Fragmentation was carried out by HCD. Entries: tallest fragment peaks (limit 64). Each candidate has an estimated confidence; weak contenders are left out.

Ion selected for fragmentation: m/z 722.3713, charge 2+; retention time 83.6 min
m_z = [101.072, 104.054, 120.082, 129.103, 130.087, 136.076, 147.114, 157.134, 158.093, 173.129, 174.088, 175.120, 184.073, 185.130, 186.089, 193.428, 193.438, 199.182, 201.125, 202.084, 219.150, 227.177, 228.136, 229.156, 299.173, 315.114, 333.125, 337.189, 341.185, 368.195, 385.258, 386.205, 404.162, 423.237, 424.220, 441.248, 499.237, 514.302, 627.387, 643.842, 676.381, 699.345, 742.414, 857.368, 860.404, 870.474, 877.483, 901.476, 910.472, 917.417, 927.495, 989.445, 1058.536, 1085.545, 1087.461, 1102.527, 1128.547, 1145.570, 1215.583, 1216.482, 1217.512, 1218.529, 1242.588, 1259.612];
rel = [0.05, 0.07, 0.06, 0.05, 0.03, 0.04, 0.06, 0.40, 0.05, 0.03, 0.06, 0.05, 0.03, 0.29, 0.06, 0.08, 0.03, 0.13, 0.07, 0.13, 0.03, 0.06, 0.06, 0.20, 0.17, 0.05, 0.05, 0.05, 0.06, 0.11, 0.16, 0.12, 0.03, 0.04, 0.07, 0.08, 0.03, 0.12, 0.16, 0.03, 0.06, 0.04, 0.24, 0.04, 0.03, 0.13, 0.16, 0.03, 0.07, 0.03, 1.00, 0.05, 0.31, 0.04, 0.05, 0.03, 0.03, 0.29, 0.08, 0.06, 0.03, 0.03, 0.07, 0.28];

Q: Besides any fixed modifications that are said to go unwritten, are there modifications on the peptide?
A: The answer is no.

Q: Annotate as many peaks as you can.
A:
* 229.156 = y2 +PL
* 385.258 = y3 +R
* 514.302 = y4 +E
* 627.387 = y5 +L
* 742.414 = y6 +D
* 870.474 = y7 +Q
* 927.495 = y8 +G
* 1058.536 = y9 +M
* 1145.570 = y10 +S
* 1259.612 = y11 +N
* 185.130 = b2 +AL
* 299.173 = b3 +N
* 386.205 = b4 +S
* 1215.583 = b11
* 910.472 = y8-NH3
* 1128.547 = y10-NH3
* 1242.588 = y11-NH3
* 368.195 = b4-H2O
* 499.237 = b5-H2O
* 157.134 = a2
* 158.093 = GQ-CO internal
* 174.088 = NS-CO internal
* 184.073 = NS-H2O internal
* 186.089 = GQ internal
* 202.084 = NS internal
* 228.136 = LN internal
* 315.114 = NSM-H2O internal
* 333.125 = NSM internal
* 404.162 = SMGQ internal
* 101.072 = immonium Q
* 104.054 = immonium M

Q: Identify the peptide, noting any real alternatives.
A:
  ALNSMGQDLERPL [firm, 99%]

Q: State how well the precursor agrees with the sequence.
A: Error +6.4 ppm vs. calculated m/z 722.3667.

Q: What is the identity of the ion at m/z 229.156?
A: m/z 229.156 = y2; the last 2 residues (PL), charge 1+.

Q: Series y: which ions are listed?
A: y2, y3, y4, y5, y6, y7, y8, y9, y10 and y11.